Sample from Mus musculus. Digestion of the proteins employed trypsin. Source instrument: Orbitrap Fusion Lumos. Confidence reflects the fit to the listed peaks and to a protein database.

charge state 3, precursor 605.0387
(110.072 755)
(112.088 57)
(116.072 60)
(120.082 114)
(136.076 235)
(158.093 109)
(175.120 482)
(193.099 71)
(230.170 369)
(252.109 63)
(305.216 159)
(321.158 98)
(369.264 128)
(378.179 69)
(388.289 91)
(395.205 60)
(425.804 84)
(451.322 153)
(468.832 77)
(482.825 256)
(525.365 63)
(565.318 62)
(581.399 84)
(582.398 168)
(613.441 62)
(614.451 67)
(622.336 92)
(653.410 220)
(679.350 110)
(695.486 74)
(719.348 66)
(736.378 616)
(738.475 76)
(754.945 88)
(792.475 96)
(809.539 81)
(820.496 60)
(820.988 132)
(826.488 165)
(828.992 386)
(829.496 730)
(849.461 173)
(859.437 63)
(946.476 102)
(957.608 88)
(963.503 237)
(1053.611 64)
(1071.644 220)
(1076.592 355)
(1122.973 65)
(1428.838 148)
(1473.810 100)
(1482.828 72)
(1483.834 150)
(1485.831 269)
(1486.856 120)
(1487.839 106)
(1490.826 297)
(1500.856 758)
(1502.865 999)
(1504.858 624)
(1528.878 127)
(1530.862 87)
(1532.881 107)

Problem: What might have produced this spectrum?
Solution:
1) [TMTpro]-K[TMTpro]LNIGGGGLGYR: 99%

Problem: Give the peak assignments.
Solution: 112.09: Imm-R-NH3 | 136.08: Imm-Y | 158.09: y1-NH3 | 175.12: y1 | 305.22: intact tag | 321.16: y2-NH3 | 369.26: b1++ | 378.18: y3-NH3 | 395.21: y3 | 425.80: b2++ | 482.83: b3++ | 565.32: y5 | 622.34: y6 | 653.41: b8++ | 679.35: y7 | 719.35: y8-NH3 | 736.38: y8 | 738.48: b10++ | 849.46: y9 | 946.48: y10-NH3 | 963.50: y10 | 1076.59: y11

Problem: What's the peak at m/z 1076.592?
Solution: m/z 1076.592 is y11: the last 11 residues (LNIGGGGLGYR), charge 1+.